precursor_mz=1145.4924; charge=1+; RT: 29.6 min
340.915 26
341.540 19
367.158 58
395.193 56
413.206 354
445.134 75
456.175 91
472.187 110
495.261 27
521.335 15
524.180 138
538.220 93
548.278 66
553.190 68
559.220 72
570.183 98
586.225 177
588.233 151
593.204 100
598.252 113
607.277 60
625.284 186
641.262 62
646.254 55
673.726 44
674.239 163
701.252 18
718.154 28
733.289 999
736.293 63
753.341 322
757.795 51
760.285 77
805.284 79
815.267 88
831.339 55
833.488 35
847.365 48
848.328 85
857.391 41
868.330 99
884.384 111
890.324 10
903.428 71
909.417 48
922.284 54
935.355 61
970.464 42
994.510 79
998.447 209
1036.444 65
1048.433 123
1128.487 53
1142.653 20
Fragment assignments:
m/z 413.206: b4
m/z 456.175: internal-DPDQ
m/z 472.187: internal-PDQM
m/z 586.225: internal-PDQMN
m/z 607.277: b6-18
m/z 625.284: b6
m/z 733.289: y6
m/z 753.341: b7
m/z 848.328: y7
m/z 884.384: b8
m/z 935.355: y8
m/z 998.447: b9
m/z 1048.433: y9
m/z 1128.487: precursor-17
Rank 1: PLSDPDQMNE
Match confidence: 0.99
Modified residues: none
Molecular formula: C46H72N12O20S
Monoisotopic mass: 1144.4707 Da
Precursor error: +12.6 ppm
Bond coverage: 8 of 9
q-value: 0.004
Source protein: Pro-glucagon (GCG, P01275)
Taxon: Homo sapiens
Observed mass: 1144.485 Da

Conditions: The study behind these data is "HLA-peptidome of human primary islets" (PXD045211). Organism of origin: Homo sapiens. Sample conditions: material: pancreatic islets; clinical group: non-diabetic donor; treatment: none (untreated); extract: HLA class I-bound peptides (W6/32 immunoprecipitation). The peptides were not produced by a protease digestion step. Acquisition was done on timsTOF SCP.